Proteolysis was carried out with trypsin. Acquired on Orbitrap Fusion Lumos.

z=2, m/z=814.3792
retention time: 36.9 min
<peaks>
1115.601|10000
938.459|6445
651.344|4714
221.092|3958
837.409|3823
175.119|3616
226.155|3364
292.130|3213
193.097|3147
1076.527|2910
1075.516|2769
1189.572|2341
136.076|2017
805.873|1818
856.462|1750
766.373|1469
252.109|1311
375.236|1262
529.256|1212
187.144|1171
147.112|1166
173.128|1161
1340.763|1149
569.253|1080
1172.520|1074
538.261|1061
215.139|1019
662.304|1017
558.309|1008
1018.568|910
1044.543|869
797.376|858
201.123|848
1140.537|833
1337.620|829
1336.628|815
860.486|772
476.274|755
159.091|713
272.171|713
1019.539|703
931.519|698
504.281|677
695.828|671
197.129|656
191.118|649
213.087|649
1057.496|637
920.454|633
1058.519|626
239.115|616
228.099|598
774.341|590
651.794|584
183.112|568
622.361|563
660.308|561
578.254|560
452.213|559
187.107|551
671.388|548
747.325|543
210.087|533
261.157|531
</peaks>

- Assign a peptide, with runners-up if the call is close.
  GYAFNHTADFETVR
Est. probability: 99%

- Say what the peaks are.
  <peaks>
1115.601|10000 [n/a]
938.459|6445 [y8]
651.344|4714 [y5]
221.092|3958 [b2]
837.409|3823 [y7]
175.119|3616 [y1]
226.155|3364 [n/a]
292.130|3213 [b3]
193.097|3147 [a2]
1076.527|2910 [y9 iso1]
1075.516|2769 [y9]
1189.572|2341 [n/a]
136.076|2017 [imm. Y]
805.873|1818 [parent-NH3(2+)]
856.462|1750 [n/a]
766.373|1469 [y6]
252.109|1311 [internal NH]
375.236|1262 [y3]
529.256|1212 [y9-H2O(2+)]
187.144|1171 [n/a]
147.112|1166 [n/a]
173.128|1161 [internal TV-CO]
1340.763|1149 [n/a]
569.253|1080 [n/a]
1172.520|1074 [n/a]
538.261|1061 [y9(2+)]
215.139|1019 [n/a]
662.304|1017 [n/a]
558.309|1008 [n/a]
1018.568|910 [n/a]
1044.543|869 [n/a]
797.376|858 [n/a]
201.123|848 [internal TV]
1140.537|833 [n/a]
1337.620|829 [y11 iso1]
1336.628|815 [y11]
860.486|772 [n/a]
476.274|755 [n/a]
159.091|713 [n/a]
272.171|713 [n/a]
1019.539|703 [n/a]
931.519|698 [n/a]
504.281|677 [y4]
695.828|671 [y12-NH3(2+)]
197.129|656 [n/a]
191.118|649 [n/a]
213.087|649 [n/a]
1057.496|637 [n/a]
920.454|633 [y8-H2O]
1058.519|626 [n/a]
239.115|616 [internal HT]
228.099|598 [n/a]
774.341|590 [n/a]
651.794|584 [n/a]
183.112|568 [internal TV-H2O]
622.361|563 [n/a]
660.308|561 [y11-NH3(2+)]
578.254|560 [n/a]
452.213|559 [n/a]
187.107|551 [n/a]
671.388|548 [n/a]
747.325|543 [n/a]
210.087|533 [n/a]
261.157|531 [n/a]
</peaks>

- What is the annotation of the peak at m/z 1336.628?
  The peak at m/z 1336.628 belongs to y11, i.e. the last 11 residues (FNHTADFETVR), charge 1+.